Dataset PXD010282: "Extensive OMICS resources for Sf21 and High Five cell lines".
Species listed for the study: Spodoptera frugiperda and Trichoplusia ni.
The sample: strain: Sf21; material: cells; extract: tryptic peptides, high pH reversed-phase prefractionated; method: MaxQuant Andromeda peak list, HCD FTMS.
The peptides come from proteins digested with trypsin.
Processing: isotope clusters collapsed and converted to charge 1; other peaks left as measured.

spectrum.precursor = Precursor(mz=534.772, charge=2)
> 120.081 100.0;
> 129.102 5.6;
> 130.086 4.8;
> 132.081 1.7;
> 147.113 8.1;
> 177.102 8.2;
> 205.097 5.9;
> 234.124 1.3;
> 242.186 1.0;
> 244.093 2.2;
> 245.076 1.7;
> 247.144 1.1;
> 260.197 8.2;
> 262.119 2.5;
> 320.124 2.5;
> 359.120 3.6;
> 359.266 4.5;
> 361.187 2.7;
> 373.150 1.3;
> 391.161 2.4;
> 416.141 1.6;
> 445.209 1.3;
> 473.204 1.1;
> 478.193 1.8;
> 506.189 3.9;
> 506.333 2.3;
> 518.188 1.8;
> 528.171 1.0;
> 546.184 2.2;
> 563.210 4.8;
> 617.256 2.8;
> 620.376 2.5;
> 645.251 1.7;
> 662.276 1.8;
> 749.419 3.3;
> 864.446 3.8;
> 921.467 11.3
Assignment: FGDENFVLK, confident, 99%
PTMs: none
Bonds covered: 8 of 8
Species: Spodoptera frugiperda
Annotated peaks: 147.113 -> y1+ | 260.197 -> y2+ | 359.266 -> y3+ | 506.333 -> y4+ | 620.376 -> y5+ | 749.419 -> y6+ | 864.446 -> y7+ | 921.467 -> y8+ | 205.097 -> b2+ | 320.124 -> b3+ | 563.210 -> b5+ | 129.102 -> y1-H2O+ | 130.086 -> y1-NH3+ | 242.186 -> y2-H2O+ | 546.184 -> b5-NH3+ | 177.102 -> a2+ | 234.124 -> int NF-CO | 244.093 -> int EN | 245.076 -> int DE | 247.144 -> int FV | 262.119 -> int NF | 359.120 -> int DEN | 361.187 -> int NFV | 373.150 -> int ENF-H2O | 391.161 -> int ENF | 416.141 -> int GDEN | 506.189 -> int DENF | 120.081 -> imm F